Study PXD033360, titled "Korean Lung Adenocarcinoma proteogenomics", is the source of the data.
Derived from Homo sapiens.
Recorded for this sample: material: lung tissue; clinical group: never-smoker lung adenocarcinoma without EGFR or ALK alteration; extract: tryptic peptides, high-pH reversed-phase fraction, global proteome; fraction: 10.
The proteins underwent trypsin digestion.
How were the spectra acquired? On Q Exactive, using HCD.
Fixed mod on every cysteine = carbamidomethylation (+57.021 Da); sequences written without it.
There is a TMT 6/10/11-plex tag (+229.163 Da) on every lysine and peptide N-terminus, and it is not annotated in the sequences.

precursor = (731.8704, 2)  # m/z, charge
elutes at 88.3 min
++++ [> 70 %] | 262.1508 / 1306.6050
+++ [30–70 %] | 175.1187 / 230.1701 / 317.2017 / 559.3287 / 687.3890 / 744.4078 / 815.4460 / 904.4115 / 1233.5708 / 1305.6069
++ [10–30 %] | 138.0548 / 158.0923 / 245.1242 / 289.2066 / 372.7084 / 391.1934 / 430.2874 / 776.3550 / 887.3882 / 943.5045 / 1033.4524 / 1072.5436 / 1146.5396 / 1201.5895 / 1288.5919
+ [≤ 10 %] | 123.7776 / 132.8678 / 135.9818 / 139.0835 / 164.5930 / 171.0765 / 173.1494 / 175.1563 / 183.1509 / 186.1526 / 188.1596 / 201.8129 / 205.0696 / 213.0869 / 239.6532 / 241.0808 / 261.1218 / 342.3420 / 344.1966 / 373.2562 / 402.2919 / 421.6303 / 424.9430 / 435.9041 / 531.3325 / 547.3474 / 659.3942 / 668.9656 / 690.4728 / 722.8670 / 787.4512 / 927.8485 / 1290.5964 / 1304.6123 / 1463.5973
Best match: SLEQGAQEESR (secure)
Modified residues: only the fixed ones; Calculated mass: 1461.7262 Da; Matched intensity: 63%; Bonds covered: 10 of 10
What each peak is: y1 at 175.1187 | y2 at 262.1508 | y3 at 391.1934 | y7 at 776.3550 | y8 at 904.4115 | y9 at 1033.4524 | y10 at 1146.5396 | b1 at 317.2017 | b2 at 430.2874 | b3 at 559.3287 | b4 at 687.3890 | b5 at 744.4078 | b6 at 815.4460 | b7 at 943.5045 | b8 at 1072.5436 | b9 at 1201.5895 | y1-NH3 at 158.0923 | y2-NH3 at 245.1242 | y8-NH3 at 887.3882 | a1 at 289.2066 | a2 at 402.2919 | a3 at 531.3325 | a4 at 659.3942 | a6 at 787.4512 | precursor-H2O^2+ at 722.8670 | cleaved tag at 230.1701